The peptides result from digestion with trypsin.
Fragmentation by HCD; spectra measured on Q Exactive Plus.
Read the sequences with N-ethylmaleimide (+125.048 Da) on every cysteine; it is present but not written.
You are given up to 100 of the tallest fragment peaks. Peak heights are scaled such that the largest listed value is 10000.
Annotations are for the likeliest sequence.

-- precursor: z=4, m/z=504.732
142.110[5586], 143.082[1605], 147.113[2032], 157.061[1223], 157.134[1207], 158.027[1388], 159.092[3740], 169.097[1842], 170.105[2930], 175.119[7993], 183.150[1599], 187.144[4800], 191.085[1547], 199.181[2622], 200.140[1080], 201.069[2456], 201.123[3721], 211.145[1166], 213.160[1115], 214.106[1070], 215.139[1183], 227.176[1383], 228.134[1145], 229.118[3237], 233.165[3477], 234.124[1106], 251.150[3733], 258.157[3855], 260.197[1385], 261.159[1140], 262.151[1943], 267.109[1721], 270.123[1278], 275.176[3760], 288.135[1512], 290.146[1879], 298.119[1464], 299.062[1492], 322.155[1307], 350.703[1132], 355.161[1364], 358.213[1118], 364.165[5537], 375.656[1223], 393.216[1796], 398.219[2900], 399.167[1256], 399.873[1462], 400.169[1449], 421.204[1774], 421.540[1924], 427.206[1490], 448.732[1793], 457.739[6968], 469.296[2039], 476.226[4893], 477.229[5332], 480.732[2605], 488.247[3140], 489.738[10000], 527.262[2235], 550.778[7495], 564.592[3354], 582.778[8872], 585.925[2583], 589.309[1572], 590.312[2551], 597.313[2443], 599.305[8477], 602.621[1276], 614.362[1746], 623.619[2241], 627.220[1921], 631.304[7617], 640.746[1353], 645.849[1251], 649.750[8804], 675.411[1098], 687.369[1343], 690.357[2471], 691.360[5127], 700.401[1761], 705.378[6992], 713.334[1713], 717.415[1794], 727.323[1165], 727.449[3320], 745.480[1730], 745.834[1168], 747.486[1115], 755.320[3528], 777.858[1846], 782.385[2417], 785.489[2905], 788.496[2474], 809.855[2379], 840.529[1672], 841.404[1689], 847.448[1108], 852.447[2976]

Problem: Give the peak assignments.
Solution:
y7++ 489.738
y8++ 582.778
y9-CH4SO++ 599.305
y1 175.119
y9++ 631.304
y8-CH4SO++ 550.778
y7-CH4SO++ 457.739
y2-CH4SO 258.157
Imm-W 159.092
b5 755.320
a2 233.165
b3 398.219
y7-H2O++ 480.732
y12+++ 585.925
y11++ 809.855
y13+++ 623.619
b4 527.262
y9+++ M+1 421.540
y11-CH4SO++ 777.858
y9+++ 421.204
y2 322.155
a5 727.323
b2 261.159

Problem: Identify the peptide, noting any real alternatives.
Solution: FLHECPWERLEEM[Oxidation]R (confidence 99%)

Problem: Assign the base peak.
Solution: The identity of the m/z 489.738 peak is y7++: the last 7 residues (ERLEEMR), charge 2+.

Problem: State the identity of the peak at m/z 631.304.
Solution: m/z 631.304 is y9++: the last 9 residues (PWERLEEMR), charge 2+.